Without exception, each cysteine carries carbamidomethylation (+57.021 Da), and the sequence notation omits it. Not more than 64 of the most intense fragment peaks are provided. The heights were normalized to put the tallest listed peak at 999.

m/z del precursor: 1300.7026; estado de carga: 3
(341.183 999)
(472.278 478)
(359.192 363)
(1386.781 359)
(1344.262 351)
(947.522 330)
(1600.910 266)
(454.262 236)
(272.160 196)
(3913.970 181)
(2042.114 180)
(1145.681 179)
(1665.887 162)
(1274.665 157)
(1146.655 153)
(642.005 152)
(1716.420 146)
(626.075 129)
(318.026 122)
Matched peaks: y8 = 947.522; y12 = 1386.781; b4 = 359.192; b5 +L = 472.278; b4-H2O = 341.183; b5-H2O = 454.262; internal ISA = 272.160
Proposed sequence: SISALVSGGEANAGPPLGPALGPMGVNVLQVVNTINEKTK
P(correct): 0.60
Close rivals: anything else [0.40]
Precursor neutral mass: 3899.086 Da

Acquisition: The sample comes from Nitrososphaera viennensis EN76. Recorded for this sample: strain: EN76; material: cells; treatment: copper limitation (TETA chelator); time: 13 days; extract: TRIzol protein extract. Proteolytic enzyme: trypsin. What were the spectra measured on? Q Exactive Plus. Processing: isotope clusters collapsed and converted to charge 1; other peaks left as measured.